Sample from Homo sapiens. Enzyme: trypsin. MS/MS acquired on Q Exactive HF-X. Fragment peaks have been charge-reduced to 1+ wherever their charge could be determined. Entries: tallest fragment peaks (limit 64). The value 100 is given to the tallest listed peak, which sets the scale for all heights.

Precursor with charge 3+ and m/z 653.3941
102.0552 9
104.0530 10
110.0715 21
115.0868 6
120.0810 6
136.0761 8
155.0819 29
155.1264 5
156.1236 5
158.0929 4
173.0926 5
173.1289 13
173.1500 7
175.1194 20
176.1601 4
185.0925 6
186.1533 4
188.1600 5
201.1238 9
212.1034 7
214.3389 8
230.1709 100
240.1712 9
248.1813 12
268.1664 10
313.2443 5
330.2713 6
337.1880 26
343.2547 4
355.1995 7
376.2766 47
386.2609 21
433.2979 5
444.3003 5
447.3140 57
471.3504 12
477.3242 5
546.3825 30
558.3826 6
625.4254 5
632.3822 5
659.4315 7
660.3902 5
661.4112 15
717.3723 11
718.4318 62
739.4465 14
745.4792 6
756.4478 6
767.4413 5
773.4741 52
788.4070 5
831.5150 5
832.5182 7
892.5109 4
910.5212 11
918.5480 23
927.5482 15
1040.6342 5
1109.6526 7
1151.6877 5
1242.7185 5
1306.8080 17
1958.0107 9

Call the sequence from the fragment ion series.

The precursor at m/z 653.3941, charge 3+, has a neutral mass of 1957.160 Da.

y fragments, read from the C-terminus, starting with one water and one proton (19.018):
y1 376.2766: +357.2588 = K(+229.16)
y2 447.3140: +71.0374 = A
y3 546.3825: +99.0685 = V
y4 661.4112: +115.0287 = D
y5 718.4318: +57.0206 = G
y6 831.5150: +113.0832 = L/I
y7 918.5480: +87.0330 = S
Interval from the last y ion to the full peptide (MH+): 1039.62 = a stretch of undetermined residues

b ions: N-terminus first, starting mass one proton (1.007):
b2 471.3504: +470.3431 = a gap, perhaps K(+229.16) + L/I
b3 558.3826: +87.0322 = S
b4 659.4315: +101.0489 = T
b5 773.4741: +114.0426 = N
b7 927.5482: +154.0741 = a gap, perhaps G + P
b8 1040.6342: +113.0860 = L/I

From these steps alone: <gap 470.3431>STN<gap 154.0741>LSLGDVAK(+229.16). Mass does not tell L from I, so L stands for either.

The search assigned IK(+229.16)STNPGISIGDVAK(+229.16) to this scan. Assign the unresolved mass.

IK(+229.16) weighs 470.342, for the gap of 470.3431.
PG weighs 154.074, for the gap of 154.0741.
Whole peptide: calculated 1957.161 Da, measured 1957.160.

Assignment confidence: high, 99%
Annotation: 155.08 [int. PG], 173.13 [int. IS-CO], 201.12 [int. IS], 212.10 [int. NP], 230.17 [cleaved tag], 268.17 [int. PGI], 355.20 [int. PGIS], 376.28 [y1], 447.31 [y2], 471.35 [b2], 546.38 [y3], 558.38 [b3], 659.43 [b4], 660.39 [int. K(+229.16)STN], 661.41 [y4], 718.43 [y5], 745.48 [a5], 773.47 [b5], 831.52 [y6], 910.52 [b7-NH3], 918.55 [y7], 927.55 [b7], 1040.63 [b8], 1109.65 [b9-H2O]